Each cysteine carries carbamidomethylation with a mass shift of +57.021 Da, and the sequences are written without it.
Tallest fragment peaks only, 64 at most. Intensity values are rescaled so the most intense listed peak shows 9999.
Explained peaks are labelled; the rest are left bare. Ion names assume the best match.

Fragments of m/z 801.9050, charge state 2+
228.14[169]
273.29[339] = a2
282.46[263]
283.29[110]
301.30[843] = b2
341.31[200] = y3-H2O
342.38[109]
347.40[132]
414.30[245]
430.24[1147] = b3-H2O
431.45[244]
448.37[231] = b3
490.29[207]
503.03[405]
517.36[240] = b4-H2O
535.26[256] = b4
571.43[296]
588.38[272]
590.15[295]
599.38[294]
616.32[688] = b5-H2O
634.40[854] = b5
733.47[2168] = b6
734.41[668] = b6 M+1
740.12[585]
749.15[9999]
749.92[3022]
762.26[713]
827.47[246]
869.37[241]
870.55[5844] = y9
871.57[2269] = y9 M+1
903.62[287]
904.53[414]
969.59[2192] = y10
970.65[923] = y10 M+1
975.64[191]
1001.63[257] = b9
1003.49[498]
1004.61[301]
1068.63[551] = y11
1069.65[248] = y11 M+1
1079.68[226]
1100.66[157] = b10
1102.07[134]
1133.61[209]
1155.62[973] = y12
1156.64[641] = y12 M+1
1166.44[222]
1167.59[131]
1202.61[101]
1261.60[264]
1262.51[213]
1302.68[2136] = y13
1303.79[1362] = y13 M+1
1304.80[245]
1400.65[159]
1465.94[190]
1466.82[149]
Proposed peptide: HYFSVVPGNVGSSPR (very strong, 99%)
Calculated mass: 1601.7950 Da
Cleavages seen: 7 of 14
From protein: Integrator complex subunit 7 (Ints7, Q7TQK1)
Position in protein: 326-340
Measured neutral mass: 1601.795 Da
Stretches of unproven order: H1-Y2, P7-N9, G11-R15

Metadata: Sample source (organism): Mus musculus. Recorded for this sample: strain: C57BL/6; material: bone marrow mesenchymal stem cells; treatment: anti-INTS7 immunoprecipitation; medium: mouse BM-MSC complete medium; extract: anti-INTS7 immunoprecipitate, in-gel digest. Proteolysis: trypsin. Recorded on LTQ Orbitrap Velos. Fragments were measured at unit resolution, so match them within 0.5 m/z.